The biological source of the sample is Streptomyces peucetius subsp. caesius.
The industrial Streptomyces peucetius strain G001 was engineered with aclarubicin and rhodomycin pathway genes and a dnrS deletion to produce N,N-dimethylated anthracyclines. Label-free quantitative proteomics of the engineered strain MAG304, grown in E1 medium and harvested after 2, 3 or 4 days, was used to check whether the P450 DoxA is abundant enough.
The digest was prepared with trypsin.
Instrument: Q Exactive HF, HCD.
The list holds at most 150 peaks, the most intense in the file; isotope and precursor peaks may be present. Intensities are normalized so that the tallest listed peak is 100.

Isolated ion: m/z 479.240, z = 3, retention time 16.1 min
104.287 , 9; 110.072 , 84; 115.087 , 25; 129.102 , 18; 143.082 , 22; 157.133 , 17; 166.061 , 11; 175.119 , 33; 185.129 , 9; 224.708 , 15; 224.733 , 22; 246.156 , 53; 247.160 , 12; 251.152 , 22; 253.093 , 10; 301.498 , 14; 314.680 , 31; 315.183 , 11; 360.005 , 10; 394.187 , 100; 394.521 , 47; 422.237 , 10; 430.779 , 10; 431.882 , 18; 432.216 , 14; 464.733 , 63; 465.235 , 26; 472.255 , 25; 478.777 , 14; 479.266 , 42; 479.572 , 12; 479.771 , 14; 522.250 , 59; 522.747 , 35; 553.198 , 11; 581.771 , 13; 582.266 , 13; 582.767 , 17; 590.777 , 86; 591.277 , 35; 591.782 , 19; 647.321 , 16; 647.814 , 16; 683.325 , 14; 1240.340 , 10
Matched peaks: 110.072 is imm H, 115.087 is a2+, 143.082 is b2+, 157.133 is AL-CO internal, 175.119 is y1+, 185.129 is AL internal, 246.156 is y2+, 247.160 is y2+ iso1, 251.152 is LH internal, 253.093 is HD internal, 314.680 is y5++, 315.183 is y5++ iso1, 394.187 is y10+++, 394.521 is y10+++ iso1, 431.882 is y11+++, 432.216 is y11+++ iso1, 464.733 is y8++, 465.235 is y8++ iso1, 472.255 is y4+, 522.250 is y9++, 522.747 is y9++ iso1, 581.771 is y10-H2O++, 582.266 is y10-NH3++, 582.767 is y10-NH3++ iso1, 590.777 is y10++, 591.277 is y10++ iso1, 591.782 is y10++ iso2, 647.321 is y11++
What it could be:
1. AALHDGQDRPEAR | 0.99
Chemical formula: C58H94N22O21
Monoisotopic mass: 1434.6964 Da
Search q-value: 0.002
Neutral mass: 1434.698 Da
Order taken from the database: G6-D8, P10-E11